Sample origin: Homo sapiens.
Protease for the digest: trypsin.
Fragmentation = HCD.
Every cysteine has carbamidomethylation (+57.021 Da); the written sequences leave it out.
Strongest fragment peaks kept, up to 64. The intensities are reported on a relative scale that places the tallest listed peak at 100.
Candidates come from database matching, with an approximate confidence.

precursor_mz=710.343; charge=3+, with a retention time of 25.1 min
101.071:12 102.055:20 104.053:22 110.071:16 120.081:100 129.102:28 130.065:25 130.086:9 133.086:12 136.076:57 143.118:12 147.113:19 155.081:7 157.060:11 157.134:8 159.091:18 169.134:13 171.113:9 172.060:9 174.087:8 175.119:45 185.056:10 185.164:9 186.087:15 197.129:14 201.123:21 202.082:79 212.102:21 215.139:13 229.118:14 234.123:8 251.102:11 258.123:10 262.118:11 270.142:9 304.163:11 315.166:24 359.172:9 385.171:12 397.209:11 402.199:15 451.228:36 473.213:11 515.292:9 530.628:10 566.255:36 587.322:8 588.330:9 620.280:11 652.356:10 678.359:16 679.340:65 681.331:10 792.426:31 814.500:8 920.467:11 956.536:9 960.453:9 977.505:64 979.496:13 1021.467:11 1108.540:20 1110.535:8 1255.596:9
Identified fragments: 101.071 Q immonium | 102.055 E immonium | 104.053 M immonium | 120.081 F immonium | 174.087 a2 | 175.119 y1 | 185.056 b2-NH3 | 186.087 int GQ | 201.123 int IS | 202.082 b2 | 212.102 int PN | 229.118 int LD | 234.123 int NF-CO | 262.118 int NF | 304.163 y2 | 315.166 b3 | 359.172 int PNF | 385.171 b4-NH3 | 402.199 b4 | 451.228 y3 | 473.213 int PNFN | 566.255 y4 | 620.280 int PNFNF | 679.340 y5 | 681.331 y17+++ | 792.426 y6 | 920.467 y7 | 977.505 y8 | 1021.467 b9 | 1108.540 y9 | 1255.596 y10
Peptide call: SNISPNFNFMGQLLDFER
Certainty: 99%
Mods: none
Molecular formula: C95H141N25O29S
Monoisotopic mass: 2128.0048 Da